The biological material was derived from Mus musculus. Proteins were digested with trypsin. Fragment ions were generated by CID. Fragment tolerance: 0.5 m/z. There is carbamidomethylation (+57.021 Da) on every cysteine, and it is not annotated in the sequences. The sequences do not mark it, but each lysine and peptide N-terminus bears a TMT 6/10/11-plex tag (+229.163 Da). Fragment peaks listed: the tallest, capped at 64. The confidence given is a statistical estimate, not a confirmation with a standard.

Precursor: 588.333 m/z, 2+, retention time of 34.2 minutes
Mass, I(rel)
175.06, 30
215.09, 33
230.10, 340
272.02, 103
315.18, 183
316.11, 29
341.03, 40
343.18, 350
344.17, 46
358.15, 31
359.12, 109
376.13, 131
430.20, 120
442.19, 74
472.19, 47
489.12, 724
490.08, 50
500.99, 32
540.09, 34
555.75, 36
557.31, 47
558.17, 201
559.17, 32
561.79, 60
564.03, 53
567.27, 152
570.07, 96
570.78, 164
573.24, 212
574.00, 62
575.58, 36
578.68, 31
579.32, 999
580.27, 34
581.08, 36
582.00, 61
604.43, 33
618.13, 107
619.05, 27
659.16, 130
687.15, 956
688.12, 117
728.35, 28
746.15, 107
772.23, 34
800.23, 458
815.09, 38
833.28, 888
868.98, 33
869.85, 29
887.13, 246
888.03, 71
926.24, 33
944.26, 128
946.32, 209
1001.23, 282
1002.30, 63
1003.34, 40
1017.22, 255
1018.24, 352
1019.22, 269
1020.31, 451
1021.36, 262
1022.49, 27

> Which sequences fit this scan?
  LSQELSGGR (near certain)

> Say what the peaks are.
- 175.06: y1
- 376.13: y4
- 489.12: y5
- 618.13: y6
- 746.15: y7
- 833.28: y8
- 343.18: b1
- 430.20: b2
- 558.17: b3
- 687.15: b4
- 800.23: b5
- 887.13: b6
- 944.26: b7
- 1001.23: b8
- 215.09: y2-17
- 272.02: y3-17
- 358.15: y4-18
- 359.12: y4-17
- 472.19: y5-17
- 728.35: y7-18
- 540.09: b3-18
- 926.24: b7-18
- 315.18: a1
- 659.16: a4
- 579.32: prec-18^2
- 490.08: y5 isotope
- 559.17: b3 isotope
- 619.05: y6 isotope
- 688.12: b4 isotope
- 888.03: b6 isotope
- 1002.30: b8 isotope

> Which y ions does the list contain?
y1, y4, y5, y6, y7 and y8.